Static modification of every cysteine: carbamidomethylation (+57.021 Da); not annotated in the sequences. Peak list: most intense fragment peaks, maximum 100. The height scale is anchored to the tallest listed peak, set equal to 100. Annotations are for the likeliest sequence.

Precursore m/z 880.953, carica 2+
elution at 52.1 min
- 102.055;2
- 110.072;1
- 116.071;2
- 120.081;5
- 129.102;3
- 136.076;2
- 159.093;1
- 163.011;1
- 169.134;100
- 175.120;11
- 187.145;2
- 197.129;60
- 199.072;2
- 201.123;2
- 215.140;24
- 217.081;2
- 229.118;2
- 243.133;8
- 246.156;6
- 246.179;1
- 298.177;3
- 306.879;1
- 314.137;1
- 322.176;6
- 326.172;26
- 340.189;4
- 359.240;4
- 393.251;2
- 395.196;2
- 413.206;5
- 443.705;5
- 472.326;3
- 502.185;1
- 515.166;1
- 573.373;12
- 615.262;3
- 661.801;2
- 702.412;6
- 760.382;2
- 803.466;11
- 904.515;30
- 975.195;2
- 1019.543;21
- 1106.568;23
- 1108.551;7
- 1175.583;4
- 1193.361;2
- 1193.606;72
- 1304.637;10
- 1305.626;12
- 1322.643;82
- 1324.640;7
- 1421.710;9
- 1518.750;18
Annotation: 175.120 (y1 +R) | 246.156 (y2 +A) | 359.240 (y3 +L) | 472.326 (y4 +L) | 573.373 (y5 +T) | 702.412 (y6 +E) | 803.466 (y7 +T) | 904.515 (y8 +T) | 1019.543 (y9 +D) | 1106.568 (y10 +S) | 1193.606 (y11 +S) | 1322.643 (y12 +E) | 1421.710 (y13 +V) | 1518.750 (y14 +P) | 243.133 (b2 +EL) | 340.189 (b3 +P) | 1175.583 (y11-H2O) | 1304.637 (y12-H2O) | 1305.626 (y12-NH3) | 322.176 (b3-H2O) | 102.055 (a1) | 215.140 (a2) | 169.134 (PV-CO internal) | 197.129 (PV internal) | 199.072 (ES-H2O internal) | 201.123 (VE-CO internal) | 217.081 (ES internal) | 229.118 (VE internal) | 326.172 (PVE internal) | 413.206 (PVES internal) | 615.262 (PVESSD internal)
Best hit: ELPVESSDTTETLLAR - 0.99
Modified residues: none; Molecular formula: C74H125N19O30; Calculated monoisotopic mass: 1759.8840 Da; Matched intensity: 91%; Cleavages seen: 14 of 15; Neutral mass: 1759.891 Da; Order not fixed by the main ion series: E1-L2

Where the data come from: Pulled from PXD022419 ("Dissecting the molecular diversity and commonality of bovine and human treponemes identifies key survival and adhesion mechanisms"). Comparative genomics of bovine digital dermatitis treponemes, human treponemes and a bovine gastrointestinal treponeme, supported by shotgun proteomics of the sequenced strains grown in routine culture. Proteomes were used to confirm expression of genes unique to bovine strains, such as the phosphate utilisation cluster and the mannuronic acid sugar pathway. The peptides result from digestion with trypsin. Which instrument? Q Exactive.